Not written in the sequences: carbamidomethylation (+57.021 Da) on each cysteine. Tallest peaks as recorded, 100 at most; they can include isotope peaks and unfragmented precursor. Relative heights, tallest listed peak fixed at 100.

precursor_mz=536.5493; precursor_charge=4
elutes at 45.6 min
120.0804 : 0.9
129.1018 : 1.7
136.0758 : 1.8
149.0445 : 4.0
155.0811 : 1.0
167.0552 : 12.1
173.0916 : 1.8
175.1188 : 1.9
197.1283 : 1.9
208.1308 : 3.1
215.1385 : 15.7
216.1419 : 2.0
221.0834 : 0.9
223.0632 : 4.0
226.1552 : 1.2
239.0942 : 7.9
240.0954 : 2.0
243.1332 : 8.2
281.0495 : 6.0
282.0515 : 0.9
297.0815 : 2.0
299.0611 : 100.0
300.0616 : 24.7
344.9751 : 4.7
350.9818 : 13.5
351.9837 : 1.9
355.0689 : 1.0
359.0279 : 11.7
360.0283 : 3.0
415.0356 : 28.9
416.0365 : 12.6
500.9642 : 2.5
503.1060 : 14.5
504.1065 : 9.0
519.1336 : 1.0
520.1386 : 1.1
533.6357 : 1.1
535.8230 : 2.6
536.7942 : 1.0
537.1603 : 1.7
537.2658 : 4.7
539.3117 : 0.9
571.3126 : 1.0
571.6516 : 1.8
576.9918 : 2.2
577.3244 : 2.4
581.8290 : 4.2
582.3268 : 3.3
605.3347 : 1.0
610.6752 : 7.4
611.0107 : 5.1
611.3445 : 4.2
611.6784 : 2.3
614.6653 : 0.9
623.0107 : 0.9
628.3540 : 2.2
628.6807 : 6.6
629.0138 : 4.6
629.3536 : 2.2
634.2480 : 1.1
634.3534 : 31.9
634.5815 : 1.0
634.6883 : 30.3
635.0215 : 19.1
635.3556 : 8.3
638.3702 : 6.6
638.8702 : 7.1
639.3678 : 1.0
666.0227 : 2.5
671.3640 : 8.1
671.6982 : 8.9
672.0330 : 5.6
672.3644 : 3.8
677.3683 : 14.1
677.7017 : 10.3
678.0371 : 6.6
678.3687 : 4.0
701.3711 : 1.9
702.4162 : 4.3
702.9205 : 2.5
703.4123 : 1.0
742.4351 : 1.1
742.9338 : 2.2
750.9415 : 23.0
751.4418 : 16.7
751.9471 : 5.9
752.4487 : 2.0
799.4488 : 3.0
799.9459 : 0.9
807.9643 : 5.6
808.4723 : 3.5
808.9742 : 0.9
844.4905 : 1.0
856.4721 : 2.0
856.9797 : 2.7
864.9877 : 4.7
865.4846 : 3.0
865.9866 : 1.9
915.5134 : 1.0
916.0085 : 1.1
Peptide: LEATNNPKLSYIHRLAFR
Match confidence: 0.99
Molecular formula: C97H155N29O26
Error: -0.8 ppm
Intensity explained: 45%
Bonds covered: 10 of 17
Protein match: Leucine-rich repeat neuronal protein 1 (LRRN1, Q6UXK5)
Location: 317-334
Ion assignments:
120.0804 F immonium
136.0758 Y immonium
175.1188 y1
215.1385 a2
216.1419 a2 isotope
243.1332 b2
500.9642 y12+++
576.9918 y14+++
577.3244 y14+++ isotope
581.8290 y9++
582.3268 y9++ isotope
610.6752 y15+++
611.0107 y15+++ isotope
611.3445 y15+++ 2nd isotope
611.6784 y15+++ 3rd isotope
634.3534 y16+++
634.6883 y16+++ isotope
635.0215 y16+++ 2nd isotope
635.3556 y16+++ 3rd isotope
638.3702 y10++
638.8702 y10++ isotope
639.3678 y10++ 2nd isotope
677.3683 y17+++
677.7017 y17+++ isotope
678.0371 y17+++ 2nd isotope
678.3687 y17+++ 3rd isotope
702.4162 y11++
702.9205 y11++ isotope
742.4351 y12-NH3++
750.9415 y12++
751.4418 y12++ isotope
751.9471 y12++ 2nd isotope
752.4487 y12++ 3rd isotope
799.4488 y13-NH3++
799.9459 y13-NH3++ isotope
807.9643 y13++
808.4723 y13++ isotope
808.9742 y13++ 2nd isotope
856.4721 y14-NH3++
856.9797 y14-NH3++ isotope
864.9877 y14++
865.4846 y14++ isotope
865.9866 y14++ 2nd isotope
915.5134 y15++
916.0085 y15++ isotope

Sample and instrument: Sample: Homo sapiens. The digestion used trypsin. Which fragmentation method? HCD.